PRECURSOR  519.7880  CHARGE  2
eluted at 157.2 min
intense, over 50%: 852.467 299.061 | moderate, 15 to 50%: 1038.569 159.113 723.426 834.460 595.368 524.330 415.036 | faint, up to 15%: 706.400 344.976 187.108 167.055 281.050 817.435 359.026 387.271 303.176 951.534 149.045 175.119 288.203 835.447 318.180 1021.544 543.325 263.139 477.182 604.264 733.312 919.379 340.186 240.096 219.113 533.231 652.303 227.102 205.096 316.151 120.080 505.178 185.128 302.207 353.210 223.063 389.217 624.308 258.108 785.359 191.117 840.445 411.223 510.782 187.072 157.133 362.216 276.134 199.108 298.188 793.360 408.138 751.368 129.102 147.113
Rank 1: SVEQAHVLR
Probability correct: 99%
Other contenders: none
Molecular formula: C44H75N15O14 | Precursor error: -0.3 ppm | Backbone bonds with an ion: 8 of 8 | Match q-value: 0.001 | Protein: Adenylate kinase (adk, A0A2X0U0Y8) | Position in protein: 90-98 | Organism: Schaalia odontolytica | Precursor neutral mass: 1037.561 Da
Peaks accounted for:
159.113 → a2
175.119 → y1
187.108 → b2
240.096 → int EQ-H2O
258.108 → int EQ
288.203 → y2
298.188 → y5^2
316.151 → b3
362.216 → y6^2
387.271 → y3
510.782 → parent-H2O^2
524.330 → y4
595.368 → y5
624.308 → a6
652.303 → b6
706.400 → y6-NH3
723.426 → y6
751.368 → b7
834.460 → y7-H2O
835.447 → y7-NH3
852.467 → y7
951.534 → y8
1038.569 → parent

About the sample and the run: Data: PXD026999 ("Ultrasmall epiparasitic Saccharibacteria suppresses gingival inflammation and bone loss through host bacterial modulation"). Derived from Schaalia odontolytica. The sample: material: cell wall; medium: brain heart infusion (BHI) broth; time: 24 h growth; extract: mutanolysin-released cell wall proteins. For digestion, trypsin was used. MS used: Orbitrap Fusion.